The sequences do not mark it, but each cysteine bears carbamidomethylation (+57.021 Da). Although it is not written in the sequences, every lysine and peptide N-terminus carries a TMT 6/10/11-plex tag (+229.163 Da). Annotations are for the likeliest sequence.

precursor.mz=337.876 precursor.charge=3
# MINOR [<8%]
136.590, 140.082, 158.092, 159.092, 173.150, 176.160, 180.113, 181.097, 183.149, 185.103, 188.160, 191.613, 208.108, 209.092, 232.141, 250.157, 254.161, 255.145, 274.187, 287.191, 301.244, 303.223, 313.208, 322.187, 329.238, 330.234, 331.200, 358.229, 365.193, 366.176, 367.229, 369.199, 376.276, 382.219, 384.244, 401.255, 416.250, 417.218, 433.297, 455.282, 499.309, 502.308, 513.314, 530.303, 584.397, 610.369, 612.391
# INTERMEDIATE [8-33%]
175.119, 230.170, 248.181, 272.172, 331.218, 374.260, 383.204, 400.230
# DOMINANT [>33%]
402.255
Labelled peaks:
- 136.590: y2^2+
- 158.092: y1-NH3
- 175.119: y1
- 230.170: intact tag
- 254.161: y2-H2O
- 255.145: y2-NH3
- 272.172: y2
- 303.223: a1
- 331.218: b1
- 374.260: a2
- 382.219: y3-H2O
- 383.204: y3-NH3
- 384.244: b2-H2O
- 400.230: y3
- 402.255: b2
- 499.309: b3
- 513.314: y4
- 584.397: a4
- 610.369: y5
- 612.391: b4
Possible peptides: {"TAPIQPR": "99%"}
Modified residues: only the fixed ones
Intensity explained: 74%
Bond coverage: 6 of 6
Taxon: Homo sapiens
Observed mass: 1010.606 Da
Stretches of unproven order: none

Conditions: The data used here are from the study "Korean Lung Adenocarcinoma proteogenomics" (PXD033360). Sample from Homo sapiens. The sample: material: lung tissue; clinical group: never-smoker lung adenocarcinoma without EGFR or ALK alteration; extract: tryptic peptides, high-pH reversed-phase fraction, global proteome; fraction: 15. Digest: trypsin. Fragmentation by HCD; spectra measured on Q Exactive.